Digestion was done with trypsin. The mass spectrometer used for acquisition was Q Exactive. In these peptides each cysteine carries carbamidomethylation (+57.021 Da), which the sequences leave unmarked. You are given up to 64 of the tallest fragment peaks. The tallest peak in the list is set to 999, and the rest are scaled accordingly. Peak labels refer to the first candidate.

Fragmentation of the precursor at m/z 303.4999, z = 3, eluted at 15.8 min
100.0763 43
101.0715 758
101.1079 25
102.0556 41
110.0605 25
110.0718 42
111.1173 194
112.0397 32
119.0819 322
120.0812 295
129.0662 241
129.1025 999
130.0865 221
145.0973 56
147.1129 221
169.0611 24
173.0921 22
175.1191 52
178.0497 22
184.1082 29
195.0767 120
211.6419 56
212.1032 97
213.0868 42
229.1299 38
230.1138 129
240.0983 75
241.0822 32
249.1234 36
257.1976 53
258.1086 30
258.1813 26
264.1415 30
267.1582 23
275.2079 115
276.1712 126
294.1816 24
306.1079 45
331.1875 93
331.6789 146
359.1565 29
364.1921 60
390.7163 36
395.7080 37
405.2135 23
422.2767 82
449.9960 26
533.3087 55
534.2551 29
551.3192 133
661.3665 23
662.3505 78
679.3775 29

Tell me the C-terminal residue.
The residue is lysine (K).

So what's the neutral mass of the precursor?
Computed: 907.478 Da. Method: (m/z − 1.00728) × 3.

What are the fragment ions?
147.1129 is y1 +K | 275.2079 is y2 +K | 422.2767 is y3 +F | 211.6419 is y3++ | 551.3192 is y4 +E | 679.3775 is y5 +Q | 390.7163 is y6++ +T | 129.0662 is b2 +GA | 230.1138 is b3 +T | 129.1025 is y1-H2O | 130.0865 is y1-NH3 | 257.1976 is y2-H2O | 258.1813 is y2-NH3 | 533.3087 is y4-H2O | 267.1582 is y4-H2O++ | 661.3665 is y5-H2O | 662.3505 is y5-NH3 | 331.1875 is y5-H2O++ | 331.6789 is y5-NH3++ | 212.1032 is b3-H2O | 101.0715 is a2 | 145.0973 is internal-AT-CO | 173.0921 is internal-AT | 240.0983 is internal-QE-H2O | 258.1086 is internal-QE | 276.1712 is internal-FK | 359.1565 is internal-TQE | 405.2135 is internal-EFK | 101.1079 is imm. K | 102.0556 is imm. E | 120.0812 is imm. F

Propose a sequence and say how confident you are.
GATQEFKK
Confidence in the match: 0.99

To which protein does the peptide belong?
Alpha-2-macroglobulin (A2M, F6RI47), residues 109 to 116.